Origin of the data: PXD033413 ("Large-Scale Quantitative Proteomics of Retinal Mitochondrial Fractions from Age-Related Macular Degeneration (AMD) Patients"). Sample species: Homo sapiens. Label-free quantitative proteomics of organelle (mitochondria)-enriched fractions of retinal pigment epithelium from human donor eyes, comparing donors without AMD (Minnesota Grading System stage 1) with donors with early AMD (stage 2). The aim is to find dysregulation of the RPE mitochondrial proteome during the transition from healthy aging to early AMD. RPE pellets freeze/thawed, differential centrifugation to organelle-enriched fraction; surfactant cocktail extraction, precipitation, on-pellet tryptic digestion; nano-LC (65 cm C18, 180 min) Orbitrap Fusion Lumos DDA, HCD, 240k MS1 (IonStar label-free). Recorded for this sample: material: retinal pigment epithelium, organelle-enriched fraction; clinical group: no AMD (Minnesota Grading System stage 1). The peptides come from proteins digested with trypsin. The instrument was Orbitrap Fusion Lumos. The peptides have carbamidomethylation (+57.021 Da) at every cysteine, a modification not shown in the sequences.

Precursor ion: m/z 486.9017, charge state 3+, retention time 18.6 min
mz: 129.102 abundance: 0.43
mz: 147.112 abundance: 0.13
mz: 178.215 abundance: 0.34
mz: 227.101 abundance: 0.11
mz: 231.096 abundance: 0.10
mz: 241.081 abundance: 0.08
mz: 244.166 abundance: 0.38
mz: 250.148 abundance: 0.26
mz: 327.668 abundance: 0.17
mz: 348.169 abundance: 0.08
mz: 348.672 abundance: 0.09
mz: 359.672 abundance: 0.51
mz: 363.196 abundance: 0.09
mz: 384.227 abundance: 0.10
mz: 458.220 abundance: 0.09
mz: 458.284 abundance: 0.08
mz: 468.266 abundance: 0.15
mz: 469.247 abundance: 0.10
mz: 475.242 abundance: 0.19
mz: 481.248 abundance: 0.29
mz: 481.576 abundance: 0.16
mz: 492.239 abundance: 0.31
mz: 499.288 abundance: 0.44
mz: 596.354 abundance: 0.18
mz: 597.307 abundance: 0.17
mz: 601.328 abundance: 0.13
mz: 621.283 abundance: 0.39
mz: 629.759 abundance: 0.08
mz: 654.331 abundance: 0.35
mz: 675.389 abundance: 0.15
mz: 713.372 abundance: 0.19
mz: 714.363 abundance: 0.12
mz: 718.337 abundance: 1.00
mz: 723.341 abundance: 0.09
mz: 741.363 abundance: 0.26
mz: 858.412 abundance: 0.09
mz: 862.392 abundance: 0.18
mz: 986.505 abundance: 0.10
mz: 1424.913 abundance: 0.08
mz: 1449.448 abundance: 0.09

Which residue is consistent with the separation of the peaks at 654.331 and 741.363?
Spacing 87.032 -> serine (S), residue mass 87.032.

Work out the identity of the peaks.
* 363.196 = y3
* 492.239 = y4
* 621.283 = y5
* 718.337 = y6
* 359.672 = y6^2+
* 862.392 = y8
* 469.247 = b5
* 597.307 = b6
* 654.331 = b7
* 327.668 = b7^2+
* 741.363 = b8
* 723.341 = b8-18
* 713.372 = a8
* 227.101 = internal PE
* 231.096 = internal ET

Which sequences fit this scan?
RPGGTQGSPEETSR
Posterior probability: 99%